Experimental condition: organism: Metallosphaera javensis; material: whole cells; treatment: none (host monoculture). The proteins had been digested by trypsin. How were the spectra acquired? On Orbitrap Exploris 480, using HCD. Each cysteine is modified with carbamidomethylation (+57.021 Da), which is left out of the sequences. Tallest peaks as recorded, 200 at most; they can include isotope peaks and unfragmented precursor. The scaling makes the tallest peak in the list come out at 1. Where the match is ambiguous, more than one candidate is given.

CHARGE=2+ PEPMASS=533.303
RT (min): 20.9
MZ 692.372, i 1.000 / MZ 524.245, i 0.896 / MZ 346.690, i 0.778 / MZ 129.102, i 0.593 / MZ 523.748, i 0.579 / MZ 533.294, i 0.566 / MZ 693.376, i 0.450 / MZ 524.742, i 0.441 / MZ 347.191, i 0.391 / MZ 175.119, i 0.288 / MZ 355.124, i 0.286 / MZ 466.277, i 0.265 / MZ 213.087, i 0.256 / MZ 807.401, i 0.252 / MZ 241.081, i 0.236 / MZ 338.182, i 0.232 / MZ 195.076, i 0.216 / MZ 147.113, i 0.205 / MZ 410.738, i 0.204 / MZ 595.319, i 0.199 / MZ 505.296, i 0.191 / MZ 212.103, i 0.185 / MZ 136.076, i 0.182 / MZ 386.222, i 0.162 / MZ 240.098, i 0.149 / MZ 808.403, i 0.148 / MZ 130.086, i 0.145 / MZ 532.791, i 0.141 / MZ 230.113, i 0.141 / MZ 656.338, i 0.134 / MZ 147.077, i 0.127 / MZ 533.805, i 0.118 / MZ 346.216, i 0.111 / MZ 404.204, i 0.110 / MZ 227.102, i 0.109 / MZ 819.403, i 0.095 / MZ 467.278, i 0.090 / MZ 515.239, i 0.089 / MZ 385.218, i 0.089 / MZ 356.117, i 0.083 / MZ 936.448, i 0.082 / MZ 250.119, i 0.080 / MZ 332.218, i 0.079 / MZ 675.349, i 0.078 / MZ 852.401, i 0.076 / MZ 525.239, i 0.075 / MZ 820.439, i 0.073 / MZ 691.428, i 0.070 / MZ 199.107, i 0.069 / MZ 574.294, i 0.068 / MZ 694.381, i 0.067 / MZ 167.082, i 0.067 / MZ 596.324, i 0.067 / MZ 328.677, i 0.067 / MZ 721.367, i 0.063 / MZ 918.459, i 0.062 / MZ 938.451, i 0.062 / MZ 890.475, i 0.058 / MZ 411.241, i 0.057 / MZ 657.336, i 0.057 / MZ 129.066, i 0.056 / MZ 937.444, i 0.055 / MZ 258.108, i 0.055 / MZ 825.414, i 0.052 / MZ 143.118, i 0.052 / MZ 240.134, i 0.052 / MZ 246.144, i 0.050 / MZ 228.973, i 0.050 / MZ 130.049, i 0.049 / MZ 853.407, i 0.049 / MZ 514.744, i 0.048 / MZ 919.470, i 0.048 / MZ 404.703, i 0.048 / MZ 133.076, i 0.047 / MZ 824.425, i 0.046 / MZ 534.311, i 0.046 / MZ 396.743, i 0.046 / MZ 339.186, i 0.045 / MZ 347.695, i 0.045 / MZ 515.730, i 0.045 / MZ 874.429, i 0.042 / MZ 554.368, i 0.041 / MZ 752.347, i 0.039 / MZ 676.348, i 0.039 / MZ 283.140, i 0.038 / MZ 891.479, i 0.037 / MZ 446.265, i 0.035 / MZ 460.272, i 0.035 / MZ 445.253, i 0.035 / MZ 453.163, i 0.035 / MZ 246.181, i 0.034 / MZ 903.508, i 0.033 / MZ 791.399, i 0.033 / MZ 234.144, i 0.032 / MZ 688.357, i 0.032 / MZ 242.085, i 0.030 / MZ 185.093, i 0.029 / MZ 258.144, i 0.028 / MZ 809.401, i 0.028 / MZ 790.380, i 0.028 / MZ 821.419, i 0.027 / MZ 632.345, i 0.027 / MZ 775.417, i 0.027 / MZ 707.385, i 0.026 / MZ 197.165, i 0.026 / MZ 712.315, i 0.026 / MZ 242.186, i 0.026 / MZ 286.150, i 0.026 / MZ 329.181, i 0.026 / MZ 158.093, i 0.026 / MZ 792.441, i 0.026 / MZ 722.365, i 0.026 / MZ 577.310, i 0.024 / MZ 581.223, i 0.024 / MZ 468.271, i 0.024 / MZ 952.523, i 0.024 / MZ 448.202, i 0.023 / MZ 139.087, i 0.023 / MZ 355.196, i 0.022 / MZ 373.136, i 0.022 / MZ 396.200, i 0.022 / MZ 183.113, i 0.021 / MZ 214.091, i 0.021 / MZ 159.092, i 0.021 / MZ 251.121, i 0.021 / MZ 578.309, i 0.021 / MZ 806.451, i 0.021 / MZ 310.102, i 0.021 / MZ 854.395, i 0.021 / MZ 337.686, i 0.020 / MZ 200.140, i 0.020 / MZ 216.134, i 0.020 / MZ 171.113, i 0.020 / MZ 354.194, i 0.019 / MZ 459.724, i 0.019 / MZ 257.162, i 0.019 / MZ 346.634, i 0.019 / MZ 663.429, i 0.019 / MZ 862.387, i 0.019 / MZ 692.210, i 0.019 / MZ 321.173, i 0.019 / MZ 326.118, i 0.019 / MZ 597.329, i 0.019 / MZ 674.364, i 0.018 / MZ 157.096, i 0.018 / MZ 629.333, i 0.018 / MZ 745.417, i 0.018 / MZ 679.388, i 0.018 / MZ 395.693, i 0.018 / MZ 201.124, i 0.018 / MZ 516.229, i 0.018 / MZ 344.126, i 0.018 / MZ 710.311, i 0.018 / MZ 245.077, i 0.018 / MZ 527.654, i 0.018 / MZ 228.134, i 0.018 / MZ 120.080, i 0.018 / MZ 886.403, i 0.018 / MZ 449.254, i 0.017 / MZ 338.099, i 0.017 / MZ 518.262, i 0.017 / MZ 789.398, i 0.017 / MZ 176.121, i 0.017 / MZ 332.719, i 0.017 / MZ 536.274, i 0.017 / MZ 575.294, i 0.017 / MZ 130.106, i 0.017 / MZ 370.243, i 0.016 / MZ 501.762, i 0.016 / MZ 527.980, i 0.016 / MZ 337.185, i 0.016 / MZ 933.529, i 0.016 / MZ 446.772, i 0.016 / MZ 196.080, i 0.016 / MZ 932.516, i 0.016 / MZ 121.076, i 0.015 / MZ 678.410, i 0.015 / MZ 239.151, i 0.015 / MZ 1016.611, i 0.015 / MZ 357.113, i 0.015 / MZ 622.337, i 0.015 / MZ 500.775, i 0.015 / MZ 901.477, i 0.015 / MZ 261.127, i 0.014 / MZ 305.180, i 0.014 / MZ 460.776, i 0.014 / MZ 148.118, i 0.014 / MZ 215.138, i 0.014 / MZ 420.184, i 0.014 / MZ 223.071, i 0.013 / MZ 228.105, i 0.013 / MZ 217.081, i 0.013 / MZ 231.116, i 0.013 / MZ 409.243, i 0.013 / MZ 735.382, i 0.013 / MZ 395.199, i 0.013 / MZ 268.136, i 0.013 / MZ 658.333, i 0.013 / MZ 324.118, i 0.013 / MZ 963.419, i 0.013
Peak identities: no assignments
Candidate: unidentified